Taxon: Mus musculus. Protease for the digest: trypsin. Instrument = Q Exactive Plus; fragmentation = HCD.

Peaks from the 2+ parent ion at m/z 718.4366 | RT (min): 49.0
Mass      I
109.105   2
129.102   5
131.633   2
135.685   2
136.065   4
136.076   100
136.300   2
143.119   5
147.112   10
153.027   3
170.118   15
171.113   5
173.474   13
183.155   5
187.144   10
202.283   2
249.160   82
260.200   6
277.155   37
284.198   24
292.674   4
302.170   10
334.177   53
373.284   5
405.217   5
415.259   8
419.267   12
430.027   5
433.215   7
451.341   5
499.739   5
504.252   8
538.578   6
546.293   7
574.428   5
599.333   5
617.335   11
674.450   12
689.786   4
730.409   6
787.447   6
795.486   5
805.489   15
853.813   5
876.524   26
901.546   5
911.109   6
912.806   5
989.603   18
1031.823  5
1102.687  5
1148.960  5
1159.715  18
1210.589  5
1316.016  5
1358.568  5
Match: YLGLLAMSK(hib)ILK
Estimated confidence: 90%
Modified residues: hydroxyisobutyrylation on K9; Formula: C68H118N14O17S; Theoretical neutral mass: 1434.8520 Da; Share of listed intensity explained: 71%; Bond coverage: 9 of 11; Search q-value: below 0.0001; Protein's organism: Mus musculus; Measured neutral mass: 1434.859 Da; Order not fixed by the main ion series: Y1-L2, S8-K9
Annotation:
136.076: imm. Y
249.160: a(2)
334.177: b(3)
277.155: b(2)
876.524: y(7)
284.198: int LGL
989.603: y(8)
1159.715: y(10)
805.489: y(6)
674.450: y(5)
302.170: int SK(hib)
147.112: y(1)
415.259: int SK(hib)I
504.252: int AMSK(hib)
433.215: int MSK(hib)
546.293: int MSK(hib)I
260.200: y(2)
171.113: int LG
373.284: y(3)
129.102: y(1)-H2O
143.119: int LG-CO
1102.687: y(9)